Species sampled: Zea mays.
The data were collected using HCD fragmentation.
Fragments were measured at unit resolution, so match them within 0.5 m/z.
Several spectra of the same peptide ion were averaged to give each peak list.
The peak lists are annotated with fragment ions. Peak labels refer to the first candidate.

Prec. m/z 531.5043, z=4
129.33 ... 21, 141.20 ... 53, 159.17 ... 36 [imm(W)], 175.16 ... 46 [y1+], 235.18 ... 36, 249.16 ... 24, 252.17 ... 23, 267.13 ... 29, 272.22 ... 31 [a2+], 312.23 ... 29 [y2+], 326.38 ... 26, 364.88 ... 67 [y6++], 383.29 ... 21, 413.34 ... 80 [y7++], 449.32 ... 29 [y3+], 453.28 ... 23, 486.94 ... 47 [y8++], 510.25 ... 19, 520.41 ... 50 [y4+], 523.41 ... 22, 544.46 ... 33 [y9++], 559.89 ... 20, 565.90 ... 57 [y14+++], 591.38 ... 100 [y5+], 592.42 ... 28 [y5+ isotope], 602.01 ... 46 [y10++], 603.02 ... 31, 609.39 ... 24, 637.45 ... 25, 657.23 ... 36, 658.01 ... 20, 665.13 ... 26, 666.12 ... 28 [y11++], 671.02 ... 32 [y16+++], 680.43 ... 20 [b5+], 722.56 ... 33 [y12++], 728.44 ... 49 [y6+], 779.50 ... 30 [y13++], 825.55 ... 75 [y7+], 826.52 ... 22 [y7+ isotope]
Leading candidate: LWEHNLQDDFPHAAHHR (confident, 99%)
Share of listed intensity explained: 67%
Order not shown by the fragments: W2-E3